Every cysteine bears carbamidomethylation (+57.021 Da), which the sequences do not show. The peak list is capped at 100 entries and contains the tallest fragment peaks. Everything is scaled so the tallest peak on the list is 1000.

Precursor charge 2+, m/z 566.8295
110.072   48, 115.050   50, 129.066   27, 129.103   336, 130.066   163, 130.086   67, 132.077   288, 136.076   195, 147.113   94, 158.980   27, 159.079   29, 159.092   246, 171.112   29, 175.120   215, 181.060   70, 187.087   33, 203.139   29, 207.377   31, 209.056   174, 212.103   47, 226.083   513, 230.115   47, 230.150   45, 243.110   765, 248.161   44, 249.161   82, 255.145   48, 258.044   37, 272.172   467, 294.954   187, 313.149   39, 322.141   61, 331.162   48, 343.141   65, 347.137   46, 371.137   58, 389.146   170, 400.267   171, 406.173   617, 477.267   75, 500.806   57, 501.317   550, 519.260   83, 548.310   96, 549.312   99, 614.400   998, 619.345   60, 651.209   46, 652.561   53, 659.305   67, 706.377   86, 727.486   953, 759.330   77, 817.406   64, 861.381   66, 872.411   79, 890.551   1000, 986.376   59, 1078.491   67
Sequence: NQYILTKPR
ID confidence: 99%
Calculated monoisotopic mass: 1131.6400 Da
Bonds covered: 7 of 8
Source protein: Transmembrane and coiled-coil domain-containing protein 3 (TMCO3, Q6UWJ1)
Position in protein: 251-259
Precursor neutral mass: 1131.644 Da
Order not fixed by the main ion series: N1-Q2
Explained peaks: 136.076 is immonium Y, 175.120 is y1, 226.083 is b2-17, 230.150 is internal TK, 243.110 is b2, 255.145 is y2-17, 272.172 is y2, 389.146 is b3-17, 400.267 is y3, 406.173 is b3, 500.806 is y8-18^2, 501.317 is y4, 519.260 is b4, 614.400 is y5, 727.486 is y6, 890.551 is y7

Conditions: Sample from Homo sapiens. The spectra were recorded with HCD fragmentation.